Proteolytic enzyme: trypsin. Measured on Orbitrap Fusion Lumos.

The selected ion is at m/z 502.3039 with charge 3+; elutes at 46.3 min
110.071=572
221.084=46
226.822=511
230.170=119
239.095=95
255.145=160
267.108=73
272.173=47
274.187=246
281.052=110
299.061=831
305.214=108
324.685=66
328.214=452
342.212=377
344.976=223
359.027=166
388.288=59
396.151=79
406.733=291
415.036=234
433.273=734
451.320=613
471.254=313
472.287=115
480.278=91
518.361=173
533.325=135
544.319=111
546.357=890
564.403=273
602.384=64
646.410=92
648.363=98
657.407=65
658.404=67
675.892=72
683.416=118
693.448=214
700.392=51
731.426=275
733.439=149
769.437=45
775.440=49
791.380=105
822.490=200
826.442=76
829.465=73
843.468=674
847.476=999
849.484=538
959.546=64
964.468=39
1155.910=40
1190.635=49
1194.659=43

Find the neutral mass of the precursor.
From (m/z − 1.00728) × 3 we get 1503.890 Da.

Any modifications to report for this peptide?
Yes, as follows: a TMTpro tag on the N-terminus and a TMTpro tag on K7.

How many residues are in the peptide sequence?
A total of 7 residues.

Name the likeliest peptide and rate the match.
#1 (tmtpro)-QLHEELK(tmtpro): very strong, 99%

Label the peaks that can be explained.
546.36,b2
433.27,b1
451.32,y1
110.07,immonium H
342.21,b3^2+
471.25,b5^2+
406.73,b4^2+
564.40,y2
693.45,y3
822.49,y4
518.36,a2
683.42,b3
305.21,intact tag
480.28,y5^2+
396.15,HEE internal
267.11,HE internal
959.55,y5

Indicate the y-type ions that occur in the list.
y1, y2, y3, y4 and y5.

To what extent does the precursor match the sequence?
Theoretical m/z = 502.3042, thus error = -0.5 ppm.

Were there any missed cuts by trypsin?
None were missed.

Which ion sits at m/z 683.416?
Assignment for m/z 683.416: b3, i.e. the first 3 residues (QLH), charge 1+.